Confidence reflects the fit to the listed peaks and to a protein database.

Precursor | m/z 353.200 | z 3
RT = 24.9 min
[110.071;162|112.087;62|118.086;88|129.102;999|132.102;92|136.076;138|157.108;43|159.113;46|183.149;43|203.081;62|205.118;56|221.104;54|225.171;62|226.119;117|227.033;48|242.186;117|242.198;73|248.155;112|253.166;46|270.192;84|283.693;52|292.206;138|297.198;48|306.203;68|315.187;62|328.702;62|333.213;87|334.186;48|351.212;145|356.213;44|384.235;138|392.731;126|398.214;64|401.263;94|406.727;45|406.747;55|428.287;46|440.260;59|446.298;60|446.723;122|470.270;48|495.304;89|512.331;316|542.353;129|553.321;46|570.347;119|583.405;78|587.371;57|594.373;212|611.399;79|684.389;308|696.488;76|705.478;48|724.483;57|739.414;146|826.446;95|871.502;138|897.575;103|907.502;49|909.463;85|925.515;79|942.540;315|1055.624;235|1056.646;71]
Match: RRSGLNQNL
Certainty: 0.90
Mods: none
Chemical formula: C42H76N18O14
Bonds covered: 5 of 8
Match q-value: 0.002
Neutral mass: 1056.578 Da
What each peak is: 684.389 is b6, 542.353 is a5, 570.347 is b5, 132.102 is y1, 909.463 is b8-NH3, 398.214 is b7-NH3^2, 112.087 is immonium R-NH3, 334.186 is b6-NH3^2, 553.321 is b5-NH3, 406.727 is b7^2, 157.108 is b2^2
Another precursor seems to contribute: RLNKVIKSV [z=3] - 118.086 is y1, 205.118 is y2, 270.192 is b2, 333.213 is y3, 384.235 is b3, 446.298 is y4, 512.331 is b4, 611.399 is b5, 724.483 is b6

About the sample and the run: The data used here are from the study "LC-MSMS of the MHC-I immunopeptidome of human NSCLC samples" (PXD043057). Species: Homo sapiens. Sample details: material: lung tumor tissue; clinical group: non-small cell lung carcinoma; extract: MHC class I immunoprecipitation (W6/32), eluted peptides. Undigested sample; no protease applied. Acquired on orbitrap.